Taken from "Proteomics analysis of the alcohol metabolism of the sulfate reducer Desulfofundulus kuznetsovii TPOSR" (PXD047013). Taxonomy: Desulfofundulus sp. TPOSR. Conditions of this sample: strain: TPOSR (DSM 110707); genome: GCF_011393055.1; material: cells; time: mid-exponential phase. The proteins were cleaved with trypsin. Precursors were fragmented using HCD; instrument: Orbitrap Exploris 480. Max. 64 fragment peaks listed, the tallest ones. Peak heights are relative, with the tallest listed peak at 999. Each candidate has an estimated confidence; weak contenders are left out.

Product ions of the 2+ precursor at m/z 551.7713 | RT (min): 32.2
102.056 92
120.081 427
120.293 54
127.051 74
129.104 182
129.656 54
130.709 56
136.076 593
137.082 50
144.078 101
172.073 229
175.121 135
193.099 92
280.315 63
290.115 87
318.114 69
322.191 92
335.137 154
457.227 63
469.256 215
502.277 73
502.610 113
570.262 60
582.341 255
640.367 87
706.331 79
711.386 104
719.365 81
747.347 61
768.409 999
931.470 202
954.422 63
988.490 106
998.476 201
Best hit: NGYGEIFFR
Probability correct: 0.99
Modifications: none | Formula: C52H71N13O14 | Calculated mass: 1101.5243 Da | Precursor error: +3.4 ppm | Matched intensity: 71% | Bond coverage: 8 of 8 | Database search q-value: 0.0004 | Peptide ends: one end was not made by the enzyme | Order taken from the database: none
Peak annotations:
  102.056 imm E
  120.081 imm F
  136.076 imm Y
  144.078 a2
  172.073 b2
  175.121 y1
  318.114 b3-NH3
  322.191 y2
  335.137 b3
  457.227 y7-H2O^2+
  469.256 y3
  582.341 y4
  711.386 y5
  768.409 y6
  931.470 y7
  988.490 y8